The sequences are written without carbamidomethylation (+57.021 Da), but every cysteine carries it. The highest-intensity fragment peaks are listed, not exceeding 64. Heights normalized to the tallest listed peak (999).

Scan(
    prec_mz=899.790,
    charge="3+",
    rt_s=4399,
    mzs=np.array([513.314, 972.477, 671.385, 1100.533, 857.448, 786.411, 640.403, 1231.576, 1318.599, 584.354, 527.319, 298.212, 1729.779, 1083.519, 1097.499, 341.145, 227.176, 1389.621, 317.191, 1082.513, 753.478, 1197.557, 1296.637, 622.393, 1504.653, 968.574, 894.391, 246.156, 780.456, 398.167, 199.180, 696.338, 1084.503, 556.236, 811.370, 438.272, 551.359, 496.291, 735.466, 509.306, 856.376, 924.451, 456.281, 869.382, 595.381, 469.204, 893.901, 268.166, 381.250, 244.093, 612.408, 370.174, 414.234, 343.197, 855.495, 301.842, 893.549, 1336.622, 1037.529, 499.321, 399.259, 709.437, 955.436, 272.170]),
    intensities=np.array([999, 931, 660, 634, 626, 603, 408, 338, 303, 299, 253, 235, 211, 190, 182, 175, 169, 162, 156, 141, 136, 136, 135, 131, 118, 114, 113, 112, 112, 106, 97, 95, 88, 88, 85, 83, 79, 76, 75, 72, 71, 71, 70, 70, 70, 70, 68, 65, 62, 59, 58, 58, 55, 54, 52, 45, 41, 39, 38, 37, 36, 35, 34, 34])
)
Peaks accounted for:
513.314  y5
972.477  y10
671.385  y7
1100.533  y11
857.448  y9
786.411  y8
640.403  b7
1231.576  y12
1318.599  y13
584.354  y6
298.212  b3
1729.779  y18
1083.519  y11-NH3
341.145  int(PGAD)
227.176  b2
317.191  y3
1082.513  y11-H2O
753.478  b8
622.393  b7-H2O
1504.653  y15
968.574  b11
246.156  y2
199.180  a2
1084.503  y24-H2O(2+)
551.359  b6-H2O
496.291  y5-NH3
735.466  b8-H2O
856.376  y18-H2O(2+)
893.901  y19(2+)
268.166  int(APV)
244.093  int(QD)
612.408  a7
343.197  int(ALTG)
893.549  b10-H2O
399.259  int(LALT)
955.436  y10-NH3
Candidate: LLALTGAISAGPGADASMQDADSAPVAAR, 0.98
Modifications: none; Calculated mass: 2696.3439 Da; Intensity explained: 78%; Bonds covered: 18 of 28; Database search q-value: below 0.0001; Measured neutral mass: 2696.348 Da

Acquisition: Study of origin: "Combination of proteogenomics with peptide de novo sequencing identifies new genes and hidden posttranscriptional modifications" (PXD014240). organism=Sordaria macrospora. Conditions of this sample: strain: R19027 (wild type); genotype: wild type; genome: PRJNA391581; material: mycelium; time: 7 days; medium: BMM liquid medium; method: trypsin digestion, pH 8. Proteolytic enzyme: trypsin.